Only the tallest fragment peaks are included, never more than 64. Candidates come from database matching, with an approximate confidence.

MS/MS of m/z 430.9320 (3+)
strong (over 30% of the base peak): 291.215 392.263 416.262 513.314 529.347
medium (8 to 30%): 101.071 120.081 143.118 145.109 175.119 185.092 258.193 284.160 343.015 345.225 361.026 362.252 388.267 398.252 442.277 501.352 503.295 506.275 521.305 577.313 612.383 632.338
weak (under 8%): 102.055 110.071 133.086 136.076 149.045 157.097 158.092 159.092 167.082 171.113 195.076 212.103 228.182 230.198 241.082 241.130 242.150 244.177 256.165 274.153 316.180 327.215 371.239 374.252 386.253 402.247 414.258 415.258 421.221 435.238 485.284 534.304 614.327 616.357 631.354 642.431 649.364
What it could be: {"[iTRAQ4plex]-LSALLQETK[iTRAQ4plex]": "very high"}
Formula: C52[13C]6H103N13[15N]2O17; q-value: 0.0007; Source protein: General vesicular transport factor p115 (Uso1, Q9Z1Z0); Location: 850-858; Neutral mass: 1289.774 Da; Order not shown by the fragments: none
Ion assignments:
mz,ion
101.07,immonium Q
102.06,immonium E
145.11,cleaved tag
230.20,a1
242.15,int LQ
258.19,b1
291.22,y1
316.18,y4-H2O²⁺
327.22,b2-H2O
345.23,b2
374.25,y2-H2O
388.27,a3
392.26,y2
398.25,b3-H2O
416.26,b3
501.35,a4
503.30,y3-H2O
521.31,y3
529.35,b4
631.35,y4-H2O
632.34,y4-NH3
642.43,b5
649.36,y4

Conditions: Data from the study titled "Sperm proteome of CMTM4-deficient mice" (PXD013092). The origin of the sample is Mus musculus. Digested with trypsin. Note that the instrument was Q Exactive.